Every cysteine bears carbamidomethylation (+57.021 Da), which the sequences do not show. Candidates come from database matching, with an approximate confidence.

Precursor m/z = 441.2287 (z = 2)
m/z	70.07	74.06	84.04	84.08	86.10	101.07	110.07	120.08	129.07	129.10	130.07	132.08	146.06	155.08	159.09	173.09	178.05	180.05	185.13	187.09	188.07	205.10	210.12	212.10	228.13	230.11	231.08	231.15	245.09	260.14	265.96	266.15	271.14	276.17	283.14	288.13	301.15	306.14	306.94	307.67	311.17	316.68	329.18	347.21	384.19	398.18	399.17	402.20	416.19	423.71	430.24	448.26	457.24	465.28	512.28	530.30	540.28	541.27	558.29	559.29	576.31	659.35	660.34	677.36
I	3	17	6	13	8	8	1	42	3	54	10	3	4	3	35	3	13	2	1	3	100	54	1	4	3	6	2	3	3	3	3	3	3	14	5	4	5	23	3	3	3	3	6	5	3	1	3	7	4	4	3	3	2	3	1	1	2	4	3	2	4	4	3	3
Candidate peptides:
  FKATQTW - 0.99
Formula: C42H60N10O11
Monoisotopic mass: 880.4443 Da
Mass error: -1.6 ppm
Explained intensity: 47%
Bond coverage: 5 of 6
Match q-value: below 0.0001
Species: Pseudomonas aeruginosa
Order taken from the database: F1-K2
Labelled peaks:
y1: 205.10
y2: 306.14
b2: 276.17
b3: 347.21
b4: 448.26
b5: 576.31
b6: 677.36
y1-H2O: 187.09
y2-H2O: 288.13
y3-H2O: 416.19
b4-H2O: 430.24
b5-NH3: 559.29
b6-H2O: 659.35
internal-ATQ-H2O: 283.14
internal-ATQ: 301.15
internal-ATQT: 402.20
immonium T: 74.06
immonium Q-NH3: 84.04
immonium K-NH3: 84.08
immonium Q: 101.07
immonium F: 120.08
immonium W: 159.09

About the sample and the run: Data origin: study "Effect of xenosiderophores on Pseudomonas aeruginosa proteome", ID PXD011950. Biological source: Pseudomonas aeruginosa PAO1. The sample: strain: PAO1; material: cell lysate; medium: iron-starvation medium. Proteolysis: trypsin. Recorded on Q Exactive.